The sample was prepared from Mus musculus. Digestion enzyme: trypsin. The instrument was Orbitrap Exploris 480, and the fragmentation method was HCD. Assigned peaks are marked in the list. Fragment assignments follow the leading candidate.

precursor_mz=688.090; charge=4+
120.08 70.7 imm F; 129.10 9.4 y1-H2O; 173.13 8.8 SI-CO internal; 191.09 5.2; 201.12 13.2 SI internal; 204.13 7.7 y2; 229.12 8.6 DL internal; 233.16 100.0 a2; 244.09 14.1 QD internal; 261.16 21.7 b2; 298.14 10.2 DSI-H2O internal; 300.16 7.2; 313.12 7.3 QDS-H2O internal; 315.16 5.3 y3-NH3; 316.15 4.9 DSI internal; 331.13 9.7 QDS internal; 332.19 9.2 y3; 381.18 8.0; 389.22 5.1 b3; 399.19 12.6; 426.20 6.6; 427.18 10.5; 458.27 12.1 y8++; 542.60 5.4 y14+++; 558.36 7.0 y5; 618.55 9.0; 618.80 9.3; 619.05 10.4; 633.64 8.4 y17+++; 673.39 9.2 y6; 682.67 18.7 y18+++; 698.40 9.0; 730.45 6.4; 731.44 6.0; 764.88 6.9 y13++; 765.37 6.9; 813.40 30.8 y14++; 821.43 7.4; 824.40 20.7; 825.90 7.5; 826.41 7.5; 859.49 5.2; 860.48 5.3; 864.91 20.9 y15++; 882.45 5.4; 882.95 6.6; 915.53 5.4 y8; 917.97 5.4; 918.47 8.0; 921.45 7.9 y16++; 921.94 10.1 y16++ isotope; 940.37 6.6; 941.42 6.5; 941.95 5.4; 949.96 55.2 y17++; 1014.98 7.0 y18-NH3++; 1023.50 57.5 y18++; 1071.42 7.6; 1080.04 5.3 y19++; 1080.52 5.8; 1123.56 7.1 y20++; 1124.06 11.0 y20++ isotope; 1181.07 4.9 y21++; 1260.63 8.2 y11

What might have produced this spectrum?
FIQDSIFGLCPHMTEDNKDLIQGK [0.99]